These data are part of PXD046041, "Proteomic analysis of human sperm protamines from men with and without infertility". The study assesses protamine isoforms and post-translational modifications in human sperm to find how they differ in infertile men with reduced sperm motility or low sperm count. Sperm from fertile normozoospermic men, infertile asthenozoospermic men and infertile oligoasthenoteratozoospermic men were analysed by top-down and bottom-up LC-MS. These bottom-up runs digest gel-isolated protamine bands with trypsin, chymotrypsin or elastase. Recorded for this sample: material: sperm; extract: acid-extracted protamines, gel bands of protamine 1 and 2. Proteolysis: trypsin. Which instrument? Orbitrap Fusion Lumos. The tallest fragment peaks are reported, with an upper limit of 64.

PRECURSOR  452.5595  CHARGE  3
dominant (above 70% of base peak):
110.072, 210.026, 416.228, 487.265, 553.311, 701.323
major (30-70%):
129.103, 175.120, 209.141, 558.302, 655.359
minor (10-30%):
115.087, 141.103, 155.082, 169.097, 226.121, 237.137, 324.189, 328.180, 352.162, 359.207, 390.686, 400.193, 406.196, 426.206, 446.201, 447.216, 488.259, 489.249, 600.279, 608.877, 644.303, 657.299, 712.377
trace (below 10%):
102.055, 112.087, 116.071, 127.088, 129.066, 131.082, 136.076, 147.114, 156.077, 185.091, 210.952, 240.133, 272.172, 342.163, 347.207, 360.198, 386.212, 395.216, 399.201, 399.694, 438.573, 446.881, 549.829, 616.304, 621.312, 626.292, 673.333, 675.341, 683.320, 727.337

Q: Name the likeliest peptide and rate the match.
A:
#1 SSRDPTGPAAGPSR, probability 0.99

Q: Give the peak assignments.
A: [(487.265, "y5"), (416.228, "y4"), (701.323, "b7"), (558.302, "y6"), (175.120, "y1"), (655.359, "y7"), (328.180, "y7++"), (644.303, "b6"), (712.377, "y8"), (446.201, "b4"), (359.207, "y3"), (155.082, "int GP"), (169.097, "int PA"), (426.206, "b9-H2O++"), (141.103, "int PA-CO"), (390.686, "b8-H2O++"), (226.121, "int GPA"), (447.216, "precursor-NH3+++ iso1"), (446.881, "precursor-NH3+++"), (127.088, "int GP-CO"), (626.292, "b6-H2O"), (673.333, "a7"), (683.320, "b7-H2O"), (399.694, "b8++"), (399.201, "y4-NH3"), (342.163, "b7-H2O++"), (112.087, "R-NH3 immonium"), (616.304, "a6"), (129.066, "int AG"), (185.091, "int PS")]

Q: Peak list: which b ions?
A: b4, b6, b7 and b8.